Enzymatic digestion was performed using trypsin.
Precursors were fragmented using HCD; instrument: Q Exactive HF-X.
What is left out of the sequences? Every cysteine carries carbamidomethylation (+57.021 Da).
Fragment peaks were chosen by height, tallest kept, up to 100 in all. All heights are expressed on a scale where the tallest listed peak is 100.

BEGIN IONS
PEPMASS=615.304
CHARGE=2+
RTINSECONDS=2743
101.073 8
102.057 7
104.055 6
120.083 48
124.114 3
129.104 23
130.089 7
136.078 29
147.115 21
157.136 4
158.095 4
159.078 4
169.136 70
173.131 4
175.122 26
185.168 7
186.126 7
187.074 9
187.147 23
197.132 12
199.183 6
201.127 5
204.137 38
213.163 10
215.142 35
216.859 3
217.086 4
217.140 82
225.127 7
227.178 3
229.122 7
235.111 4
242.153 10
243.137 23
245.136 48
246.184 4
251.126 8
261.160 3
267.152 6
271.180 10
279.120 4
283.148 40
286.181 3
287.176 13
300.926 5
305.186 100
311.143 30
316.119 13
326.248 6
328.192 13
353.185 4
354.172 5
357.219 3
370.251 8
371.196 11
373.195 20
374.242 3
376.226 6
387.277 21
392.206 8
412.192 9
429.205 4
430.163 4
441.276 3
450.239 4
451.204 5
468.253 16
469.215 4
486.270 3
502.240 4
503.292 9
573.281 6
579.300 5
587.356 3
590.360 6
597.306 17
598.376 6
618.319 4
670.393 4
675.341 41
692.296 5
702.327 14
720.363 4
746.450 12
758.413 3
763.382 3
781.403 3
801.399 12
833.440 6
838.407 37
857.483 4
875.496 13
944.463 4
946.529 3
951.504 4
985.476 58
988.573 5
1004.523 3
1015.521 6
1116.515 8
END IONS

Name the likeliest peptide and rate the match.
LMFYGDEQVK, 99%

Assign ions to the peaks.
- y1, 147.12
- y2, 246.18
- y3, 374.24
- y4, 503.29
- y5, 618.32
- y6, 675.34
- y7, 838.41
- y8, 985.48
- y9, 1116.52
- b2, 245.14
- b3, 392.21
- y1-H2O, 129.10
- y1-NH3, 130.09
- y3-NH3, 357.22
- a2, 217.14
- GDEQ internal, 430.16
- Q immonium, 101.07
- E immonium, 102.06
- M immonium, 104.06
- F immonium, 120.08
- Y immonium, 136.08
Probably mixed in: ELIEGVTITQK [z=2] - b2 243.14, y3 376.23, y5 590.36, y7 746.45, y8 875.50